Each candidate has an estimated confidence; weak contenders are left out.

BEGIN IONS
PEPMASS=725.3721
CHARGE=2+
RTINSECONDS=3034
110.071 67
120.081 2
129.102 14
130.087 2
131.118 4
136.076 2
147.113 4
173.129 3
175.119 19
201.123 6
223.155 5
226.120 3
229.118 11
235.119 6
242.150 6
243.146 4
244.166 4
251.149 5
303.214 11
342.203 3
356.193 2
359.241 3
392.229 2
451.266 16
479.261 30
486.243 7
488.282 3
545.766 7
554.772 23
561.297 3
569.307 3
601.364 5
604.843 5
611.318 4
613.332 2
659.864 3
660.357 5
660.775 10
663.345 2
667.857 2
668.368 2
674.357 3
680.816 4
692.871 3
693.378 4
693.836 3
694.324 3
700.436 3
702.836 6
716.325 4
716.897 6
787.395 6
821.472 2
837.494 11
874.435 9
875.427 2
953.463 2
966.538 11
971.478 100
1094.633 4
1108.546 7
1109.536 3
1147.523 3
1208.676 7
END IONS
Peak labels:
imm. H 110.071
y(1) 175.119
a(2) 201.123
internal LH-CO 223.155
b(2) 229.118
internal HP 235.119
internal LH 251.149
y(2) 303.214
b(3) 342.203
a(4) 451.266
b(4) 479.261
y(8)++ 486.243
y(9)-H2O++ 545.766
y(9)++ 554.772
y(4) 561.297
y(10)++ 611.318
b(6) 663.345
y(11)++ 667.857
y(6) 787.395
y(8)-H2O 953.463
y(8) 971.478
y(9) 1108.546
b(10) 1147.523
Candidate sequences:
  DLLHPSPEEEKR | 0.99
Monoisotopic mass: 1448.7260 Da | Error: +2.5 ppm | Bonds covered: 8 of 11 | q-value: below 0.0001 | Order not shown by the fragments: P5-S6, P7-E8

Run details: The study's record names Homo sapiens and Mus musculus. Enzyme used for proteolysis: trypsin. The measurements were made on Q Exactive.